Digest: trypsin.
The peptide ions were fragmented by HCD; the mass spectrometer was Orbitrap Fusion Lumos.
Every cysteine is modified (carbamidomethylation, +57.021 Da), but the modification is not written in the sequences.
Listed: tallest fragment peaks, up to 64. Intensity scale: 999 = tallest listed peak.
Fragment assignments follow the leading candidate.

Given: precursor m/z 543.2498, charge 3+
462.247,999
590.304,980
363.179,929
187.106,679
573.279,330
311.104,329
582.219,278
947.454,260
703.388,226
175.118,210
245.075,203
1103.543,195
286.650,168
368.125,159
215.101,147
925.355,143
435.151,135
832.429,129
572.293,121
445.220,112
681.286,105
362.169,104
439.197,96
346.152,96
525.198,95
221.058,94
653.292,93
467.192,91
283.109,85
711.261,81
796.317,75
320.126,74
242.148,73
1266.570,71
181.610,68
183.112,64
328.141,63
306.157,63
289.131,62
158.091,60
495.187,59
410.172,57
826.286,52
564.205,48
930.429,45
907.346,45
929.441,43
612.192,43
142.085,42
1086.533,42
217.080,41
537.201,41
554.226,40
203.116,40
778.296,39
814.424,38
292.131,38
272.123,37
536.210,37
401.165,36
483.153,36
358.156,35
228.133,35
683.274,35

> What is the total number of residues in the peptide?
It contains 14 residues.

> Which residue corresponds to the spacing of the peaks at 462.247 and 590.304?
Observed difference: 128.057. Matching residue: glutamine (Q). Residue mass: 128.059.

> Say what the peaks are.
y1 +R 175.12
y2 +M 306.16
y3 +G 363.18
y4 +V 462.25
y5 +Q 590.30
y6 +L 703.39
y7 +E 832.43
y8 +D 947.45
y10 +GV 1103.54
y11 +M(+31.99) 1266.57
b2 +DV 215.10
b3 +F 362.17
b4 +M(+31.99) 525.20
b5 +G 582.22
b6 +V 681.29
b7 +D 796.32
b8 +E 925.36
y1-NH3 158.09
y2-NH3 289.13
y3-NH3 346.15
y4-NH3 445.22
y5-NH3 573.28
y7-H2O 814.42
y8-H2O 929.44
y8-NH3 930.43
b5-H2O 564.21
b7-H2O 778.30
b8-H2O 907.35
a2 187.11
a5 554.23
a6 653.29
int. DE-CO 217.08
int. M(+31.99)G 221.06
int. QV 228.13
int. LQ 242.15
int. DE 245.08
int. GVD 272.12
int. FM(+31.99)-CO 283.11
int. FM(+31.99) 311.10
int. M(+31.99)GV 320.13
int. DEL 358.16
int. FM(+31.99)G 368.13
int. GVDE 401.17
int. VFM(+31.99) 410.17
int. M(+31.99)GVD 435.15
int. VFM(+31.99)G 467.19

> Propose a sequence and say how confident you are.
* DVFM(+31.99)GVDELQVGMR [0.90]

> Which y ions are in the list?
y1, y2, y3, y4, y5, y6, y7, y8, y10 and y11.